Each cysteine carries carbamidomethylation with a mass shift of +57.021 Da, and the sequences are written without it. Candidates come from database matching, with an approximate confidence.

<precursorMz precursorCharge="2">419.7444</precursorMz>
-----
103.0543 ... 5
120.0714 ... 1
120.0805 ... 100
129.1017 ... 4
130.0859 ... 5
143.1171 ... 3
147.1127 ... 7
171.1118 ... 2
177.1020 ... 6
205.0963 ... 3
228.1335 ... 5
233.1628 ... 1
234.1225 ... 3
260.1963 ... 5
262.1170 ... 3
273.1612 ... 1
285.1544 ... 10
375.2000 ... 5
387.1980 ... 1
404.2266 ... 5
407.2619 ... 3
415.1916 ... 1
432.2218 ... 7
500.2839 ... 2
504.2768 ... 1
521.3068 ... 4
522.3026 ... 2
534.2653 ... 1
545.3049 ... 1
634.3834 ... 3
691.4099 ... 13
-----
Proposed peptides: {"FGLNFIK": "99%"}
Mods: none; Theoretical neutral mass: 837.4749 Da; Precursor error: -0.7 ppm; Intensity explained: 92%; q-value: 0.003; From protein: Succinate--CoA ligase [ADP-forming] subunit beta, mitochondrial (DASC09_016000, A0AAV5QIG4); Residues: 279-285; Observed mass: 837.474 Da; Order not fixed by the main ion series: none
Annotated peaks: [(120.0805, "immonium F"), (129.1017, "y1-H2O"), (130.0859, "y1-NH3"), (143.1171, "GL-CO internal"), (147.1127, "y1"), (171.1118, "GL internal"), (177.1020, "a2"), (205.0963, "b2"), (228.1335, "LN internal"), (234.1225, "NF-CO internal"), (260.1963, "y2"), (262.1170, "NF internal"), (285.1544, "GLN internal"), (375.2000, "LNF internal"), (404.2266, "a4"), (407.2619, "y3"), (415.1916, "b4-NH3"), (432.2218, "b4"), (504.2768, "y4-NH3"), (521.3068, "y4"), (634.3834, "y5"), (691.4099, "y6")]

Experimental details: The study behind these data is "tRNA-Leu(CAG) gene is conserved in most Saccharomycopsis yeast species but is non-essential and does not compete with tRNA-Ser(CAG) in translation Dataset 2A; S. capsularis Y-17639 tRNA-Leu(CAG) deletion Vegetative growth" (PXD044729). Origin (species): Saccharomycopsis capsularis. Sample conditions: strain: NRRL Y-17639; genotype: tRNA-Leu(CAG) deletion; material: cells; medium: YPD agar; time: 3 days vegetative growth. Peptides were produced with trypsin as the protease. MS2 spectra: HCD, acquired on Q Exactive.